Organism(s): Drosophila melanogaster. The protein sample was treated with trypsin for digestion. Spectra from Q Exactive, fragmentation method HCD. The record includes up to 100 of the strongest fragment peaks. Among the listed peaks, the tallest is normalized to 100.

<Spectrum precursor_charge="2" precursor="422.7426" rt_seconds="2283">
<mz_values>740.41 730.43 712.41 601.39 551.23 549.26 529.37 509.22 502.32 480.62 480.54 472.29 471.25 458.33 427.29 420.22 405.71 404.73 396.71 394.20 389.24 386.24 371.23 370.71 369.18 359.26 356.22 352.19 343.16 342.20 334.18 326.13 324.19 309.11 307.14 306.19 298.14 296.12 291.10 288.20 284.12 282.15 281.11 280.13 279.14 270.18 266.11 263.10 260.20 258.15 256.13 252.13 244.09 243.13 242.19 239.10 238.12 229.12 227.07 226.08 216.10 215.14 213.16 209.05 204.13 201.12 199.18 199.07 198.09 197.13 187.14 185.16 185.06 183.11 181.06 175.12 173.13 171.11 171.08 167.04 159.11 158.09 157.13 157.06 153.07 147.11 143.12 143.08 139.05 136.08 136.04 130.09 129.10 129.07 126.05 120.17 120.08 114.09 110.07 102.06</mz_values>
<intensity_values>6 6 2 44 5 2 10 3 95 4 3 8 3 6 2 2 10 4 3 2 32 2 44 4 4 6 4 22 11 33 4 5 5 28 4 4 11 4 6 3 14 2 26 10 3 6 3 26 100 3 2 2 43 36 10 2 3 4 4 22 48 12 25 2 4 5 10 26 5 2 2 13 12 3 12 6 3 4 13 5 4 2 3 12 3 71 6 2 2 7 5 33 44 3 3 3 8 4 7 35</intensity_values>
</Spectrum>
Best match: NEVLEIK
How sure: 0.99
PTMs: none
Calculated mass: 843.4702 Da
Error: +0.5 ppm
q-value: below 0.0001
From protein: FI23980p1 (Gpkow, Q9VES0)
Position in protein: 218-224
Organism: Drosophila melanogaster
Observed mass: 843.471 Da
Residues whose order the peaks leave open: none
Ions assigned: 102.06 [immonium E], 129.10 [y1-H2O], 130.09 [y1-NH3], 147.11 [y1], 185.16 [VL-CO internal], 201.12 [EV-CO internal], 213.16 [VL internal], 215.14 [LE-CO internal], 216.10 [a2], 226.08 [b2-H2O], 227.07 [b2-NH3], 229.12 [EV internal], 242.19 [y2-H2O], 243.13 [LE internal], 244.09 [b2], 260.20 [y2], 324.19 [EVL-H2O internal], 326.13 [b3-NH3], 342.20 [EVL internal], 343.16 [b3], 356.22 [LEI internal], 371.23 [y3-H2O], 389.24 [y3], 471.25 [EVLE internal], 502.32 [y4], 601.39 [y5], 730.43 [y6]